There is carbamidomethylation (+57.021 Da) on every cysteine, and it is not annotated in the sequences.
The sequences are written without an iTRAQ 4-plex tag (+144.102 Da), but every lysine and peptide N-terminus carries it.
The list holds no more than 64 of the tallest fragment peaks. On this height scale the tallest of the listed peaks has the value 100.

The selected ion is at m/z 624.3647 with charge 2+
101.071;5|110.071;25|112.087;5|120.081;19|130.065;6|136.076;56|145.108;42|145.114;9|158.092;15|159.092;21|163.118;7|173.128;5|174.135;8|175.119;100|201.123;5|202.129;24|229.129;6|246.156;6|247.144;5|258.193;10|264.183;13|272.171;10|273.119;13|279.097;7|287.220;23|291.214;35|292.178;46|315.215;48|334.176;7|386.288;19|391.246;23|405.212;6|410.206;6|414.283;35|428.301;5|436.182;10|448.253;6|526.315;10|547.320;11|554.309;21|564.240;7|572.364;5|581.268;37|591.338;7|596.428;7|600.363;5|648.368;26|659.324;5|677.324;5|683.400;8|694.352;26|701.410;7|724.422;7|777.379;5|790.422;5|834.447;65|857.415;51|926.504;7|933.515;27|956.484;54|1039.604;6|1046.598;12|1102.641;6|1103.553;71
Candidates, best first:
* GLVWTVTTAR (99%)
Precursor mass error: -0.6 ppm
Matched intensity: 44%
Species: Mus musculus
Observed mass: 1246.715 Da
Order taken from the database: none
What each peak is:
mz,ion
112.087,R-17 immonium
145.108,tag ion
158.092,y1-17
159.092,W immonium
174.135,a1
175.119,y1
202.129,b1
229.129,y2-17
246.156,y2
287.220,a2
315.215,b2
386.288,a3
414.283,b3
448.253,y4
547.320,y5
572.364,a4
600.363,b4
648.368,y6
683.400,b5-18
701.410,b5
834.447,y7
933.515,y8
1046.598,y9

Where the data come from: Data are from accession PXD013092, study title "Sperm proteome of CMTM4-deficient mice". Sample: Mus musculus. Sample conditions: material: sperm; itraq mix: Cmtm4 knockout and wild type. The sample was digested using trypsin. The mass spectrometer was Q Exactive.